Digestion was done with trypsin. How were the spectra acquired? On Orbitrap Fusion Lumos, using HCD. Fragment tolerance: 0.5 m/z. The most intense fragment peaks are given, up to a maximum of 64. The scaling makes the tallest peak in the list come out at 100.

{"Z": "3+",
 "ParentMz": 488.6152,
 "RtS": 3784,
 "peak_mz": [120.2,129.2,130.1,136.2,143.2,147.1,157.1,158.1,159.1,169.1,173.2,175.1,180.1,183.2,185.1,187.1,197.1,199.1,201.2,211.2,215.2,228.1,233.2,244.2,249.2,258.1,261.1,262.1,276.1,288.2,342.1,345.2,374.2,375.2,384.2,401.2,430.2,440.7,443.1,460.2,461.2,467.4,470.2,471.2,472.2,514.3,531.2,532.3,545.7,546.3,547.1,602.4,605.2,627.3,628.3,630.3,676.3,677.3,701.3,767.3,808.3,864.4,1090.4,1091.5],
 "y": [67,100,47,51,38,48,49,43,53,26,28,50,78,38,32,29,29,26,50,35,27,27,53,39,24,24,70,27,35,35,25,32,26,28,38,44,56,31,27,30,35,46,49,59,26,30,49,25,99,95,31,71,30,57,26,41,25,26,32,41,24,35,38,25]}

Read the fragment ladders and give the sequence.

The precursor at m/z 488.6152 with charge 3+ has a neutral mass of 1462.824 Da.

y ions in order from the C-terminus, measured from water plus a proton (19.018):
y1 147.1: +128.1 = K/Q
y2 276.1: +129.0 = E
y4 430.2: +154.1 = tentatively G + P, order unknown
y5 531.2: +101.0 = T
y6 630.3: +99.1 = V
y7 767.3: +137.0 = H
y 1090.4: +323.1 = tentatively C(+57.02) + Y, or H + W, order unknown
Taking the last y ion from MH+ leaves 373.4 = residues left unassigned

b ions: N-terminus first, starting mass one proton (1.007):
b2 261.1: +260.1 = tentatively E + M, or F + L/I, or L/I + M(+15.99), or P + Y, order unknown
b3 374.2: +113.1 = L/I
b4 471.2: +97.0 = P

From b 471.2, y 767.3 and the neutral mass: 226.3 = tentatively E + P, or L/I + L/I, order unknown

These steps get as far as [gap 260.1]LP[gap 226.3]HVT[gap 154.1]E(K/Q), leaving the gaps open. Mass does not tell L from I, so L stands for either.

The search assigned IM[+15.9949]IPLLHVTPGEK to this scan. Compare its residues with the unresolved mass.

IM[+15.9949] weighs 260.119, for the gap of 260.1.
LL weighs 226.168, for the gap of 226.3.
PG weighs 154.074, for the gap of 154.1.
Total: 1462.822 Da calculated, 1462.824 Da from the precursor.

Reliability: 99%
Ion assignments: y10++ = 545.7, y11++ = 602.4, b2 = 261.1, b4 = 471.2, y4 = 430.2, a2 = 233.2, y5 = 531.2, y1 = 147.1, b8++ = 467.4, y7 = 767.3, y6 = 630.3, y10 = 1090.4, y7++ = 384.2, y2 = 276.1, y8++ = 440.7, y5-NH3 = 514.3, y7-H2O++ = 375.2, b3 = 374.2, y10 13C = 1091.5, y12++ = 676.3, y2-H2O = 258.1